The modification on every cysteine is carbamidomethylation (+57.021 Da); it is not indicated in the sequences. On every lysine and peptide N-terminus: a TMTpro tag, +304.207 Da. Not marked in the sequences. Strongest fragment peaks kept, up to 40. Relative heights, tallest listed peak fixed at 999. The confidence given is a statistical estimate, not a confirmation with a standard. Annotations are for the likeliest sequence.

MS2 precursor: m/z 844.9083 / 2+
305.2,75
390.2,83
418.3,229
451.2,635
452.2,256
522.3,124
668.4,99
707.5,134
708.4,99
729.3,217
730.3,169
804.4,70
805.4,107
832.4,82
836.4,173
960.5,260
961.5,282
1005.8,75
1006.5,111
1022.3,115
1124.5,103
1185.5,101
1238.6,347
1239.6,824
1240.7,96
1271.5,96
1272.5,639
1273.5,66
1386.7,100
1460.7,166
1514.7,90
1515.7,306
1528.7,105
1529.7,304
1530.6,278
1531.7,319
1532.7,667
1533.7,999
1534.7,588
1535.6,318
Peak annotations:
y3	451.2
y5	729.3
y9	1271.5
b1	418.3
b3	668.4
b5	960.5
b7	1238.6
b9	1514.7
a1	390.2
y3 isotope	452.2
Top hit: LSYYEYDFER
Confidence: 99%
Modifications: only the fixed ones
Calculated mass: 1687.8054 Da
Error: -2.0 ppm
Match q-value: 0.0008
Protein match: Tyrosine-protein kinase BTK (BTK, Q06187)
Residues: 37-46
Stretches of unproven order: S2-Y3, Y4-E5, Y6-D7, F8-E9

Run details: The sample originates from Homo sapiens. Chemical proteomic (activity-based protein profiling) study of bicyclopyrrolidine acrylamide stereoprobes to find proteins they engage stereoselectively in human cancer cells, leading to a TRMT112 ligand that acts only in the METTL5 complex. These runs are fractions of one TMT multiplex from protein-directed ABPP in Ramos cells pretreated with non-alkyne competitors or DMSO and then with stereomatched alkyne probes. The sample: strain: Ramos; material: cells; extract: streptavidin enrichment of probe-labelled proteins (protein-directed ABPP); method: TMT multiplex, MS3, Orbitrap; multiplexed conditions: DMSO or competitors FWG-1A, FWG-1B, FWG-2A, FWG-2B (50 µM, 3 h) followed by alkyne probes FWG-3A, FWG-3B, FWG-4A, FWG-4B (10 µM, 1 h); fraction: 06. Cleaved with trypsin. How were the ions fragmented? By CID. MS2 resolution: low (0.5 m/z tolerance).